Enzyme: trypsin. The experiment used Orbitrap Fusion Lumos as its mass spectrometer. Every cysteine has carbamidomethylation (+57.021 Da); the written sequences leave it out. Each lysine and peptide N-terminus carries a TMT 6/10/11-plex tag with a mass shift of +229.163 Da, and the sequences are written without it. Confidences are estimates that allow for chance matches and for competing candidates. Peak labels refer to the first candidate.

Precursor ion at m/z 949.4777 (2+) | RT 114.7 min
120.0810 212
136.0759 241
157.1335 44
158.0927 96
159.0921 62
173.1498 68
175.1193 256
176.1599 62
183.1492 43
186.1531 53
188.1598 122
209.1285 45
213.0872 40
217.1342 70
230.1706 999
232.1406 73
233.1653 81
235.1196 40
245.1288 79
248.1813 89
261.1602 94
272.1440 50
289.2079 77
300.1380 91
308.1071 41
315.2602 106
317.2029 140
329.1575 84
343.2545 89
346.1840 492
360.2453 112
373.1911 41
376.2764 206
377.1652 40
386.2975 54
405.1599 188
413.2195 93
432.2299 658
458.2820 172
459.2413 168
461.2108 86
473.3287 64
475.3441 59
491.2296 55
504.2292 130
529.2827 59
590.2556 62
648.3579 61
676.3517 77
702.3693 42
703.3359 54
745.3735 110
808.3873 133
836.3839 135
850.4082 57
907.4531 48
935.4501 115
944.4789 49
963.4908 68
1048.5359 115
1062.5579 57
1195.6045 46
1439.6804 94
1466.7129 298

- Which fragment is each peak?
  175.1193 → y1 +R
232.1406 → y2 +G
346.1840 → y3 +N
461.2108 → y4 +D
590.2556 → y5 +E
703.3359 → y6 +I
850.4082 → y7 +F
963.4908 → y8 +L
1062.5579 → y9 +V
1466.7129 → y12 +PFC
317.2029 → b1 +S
432.2299 → b2 +D
529.2827 → b3 +P
676.3517 → b4 +F
836.3839 → b5 +C
935.4501 → b6 +V
1048.5359 → b7 +L
1195.6045 → b8 +F
158.0927 → y1-NH3
329.1575 → y3-NH3
289.2079 → a1
648.3579 → a4
808.3873 → a5
907.4531 → a6
213.0872 → DP internal
217.1342 → PF-CO internal
233.1653 → LF-CO internal
245.1288 → PF internal
261.1602 → LF internal
308.1071 → FC internal
373.1911 → CVL internal
405.1599 → PFC internal
504.2292 → PFCV internal
120.0810 → immonium F
230.1706 → tag ion

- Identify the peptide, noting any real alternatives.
  #1 SDPFCVLFIEDNGR (confidence 0.90)

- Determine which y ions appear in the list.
  y1, y2, y3, y4, y5, y6, y7, y8, y9 and y12.

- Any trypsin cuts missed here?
  No site was missed.